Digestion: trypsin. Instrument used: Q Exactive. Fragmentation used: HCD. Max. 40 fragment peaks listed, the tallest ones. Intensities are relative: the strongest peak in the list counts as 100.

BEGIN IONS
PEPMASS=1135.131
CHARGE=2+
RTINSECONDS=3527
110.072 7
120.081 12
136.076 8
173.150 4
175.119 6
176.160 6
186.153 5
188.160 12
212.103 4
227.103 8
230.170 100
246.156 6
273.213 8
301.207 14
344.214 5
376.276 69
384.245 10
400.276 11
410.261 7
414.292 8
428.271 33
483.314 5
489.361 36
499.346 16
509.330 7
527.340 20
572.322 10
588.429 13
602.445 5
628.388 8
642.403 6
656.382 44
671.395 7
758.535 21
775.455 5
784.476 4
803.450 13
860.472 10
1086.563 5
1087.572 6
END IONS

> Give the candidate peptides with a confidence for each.
[TMT6plex]-PTVEFGPEYFDGLVIK[TMT6plex] [high, 99%]

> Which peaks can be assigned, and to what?
120.081 = immonium F | 136.076 = immonium Y | 227.103 = int PE | 230.170 = whole tag | 376.276 = y1 | 400.276 = a2 | 410.261 = b2-H2O | 428.271 = b2 | 489.361 = y2 | 499.346 = a3 | 509.330 = b3-H2O | 527.340 = b3 | 588.429 = y3 | 628.388 = a4 | 656.382 = b4 | 758.535 = y5 | 775.455 = a5 | 803.450 = b5 | 860.472 = b6 | 1086.563 = b8 | 1087.572 = b8 isotope

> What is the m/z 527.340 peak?
m/z 527.340 is assigned as b3, that is, the first 3 residues (PTV), charge 1+.